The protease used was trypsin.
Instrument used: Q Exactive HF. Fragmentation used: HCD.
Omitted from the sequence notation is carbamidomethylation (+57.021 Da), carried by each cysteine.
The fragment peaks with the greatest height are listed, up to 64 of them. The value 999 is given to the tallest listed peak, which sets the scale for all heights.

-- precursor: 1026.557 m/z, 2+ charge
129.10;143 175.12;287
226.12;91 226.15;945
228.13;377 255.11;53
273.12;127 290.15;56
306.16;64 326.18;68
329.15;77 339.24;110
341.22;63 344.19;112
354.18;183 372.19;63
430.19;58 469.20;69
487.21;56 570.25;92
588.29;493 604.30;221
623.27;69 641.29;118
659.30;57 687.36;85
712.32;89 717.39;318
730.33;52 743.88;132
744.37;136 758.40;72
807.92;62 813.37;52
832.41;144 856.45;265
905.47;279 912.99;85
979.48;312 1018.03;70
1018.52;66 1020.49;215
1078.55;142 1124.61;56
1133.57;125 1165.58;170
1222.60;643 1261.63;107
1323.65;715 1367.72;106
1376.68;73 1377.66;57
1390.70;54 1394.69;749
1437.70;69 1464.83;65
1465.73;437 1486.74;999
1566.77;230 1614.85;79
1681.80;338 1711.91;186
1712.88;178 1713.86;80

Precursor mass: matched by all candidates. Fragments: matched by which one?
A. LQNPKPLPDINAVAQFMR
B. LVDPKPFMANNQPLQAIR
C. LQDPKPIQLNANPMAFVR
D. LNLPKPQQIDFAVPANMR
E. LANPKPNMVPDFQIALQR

Best fit: D
b and y ion matches: 3 for A, 2 for B, 3 for C, 19 for D and 1 for E.

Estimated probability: 99%
Assigned peaks: {"y1": 175.12, "b2": 228.13, "y2": 306.16, "int LPK": 339.24, "b3": 341.22, "int PQQ": 354.18, "y5": 588.29, "y6": 687.36, "y13^2": 743.88, "y13^2 13C": 744.37, "y7": 758.40, "y14^2": 807.92, "y15^2": 856.45, "y8": 905.47, "y16^2": 912.99, "prec-NH3^2": 1018.03, "y9": 1020.49, "y10": 1133.57, "y11": 1261.63, "b13": 1464.83, "y13": 1486.74, "y14": 1614.85, "y15": 1711.91}
Apparently also in the isolation window: GTGGVDTAATGSVFDISNLDR (2+, m/z 1026.99): b4 273.12, y2 290.15, b5 372.19, b6 487.21, y5 604.30, b8 659.30, y6 717.39, b9 730.33, y7 832.41, y8 979.48, y9 1078.55, y10 1165.58, y11 1222.60, y12 1323.65, y13 1394.69, y14 1465.73, y15 1566.77, y16 1681.80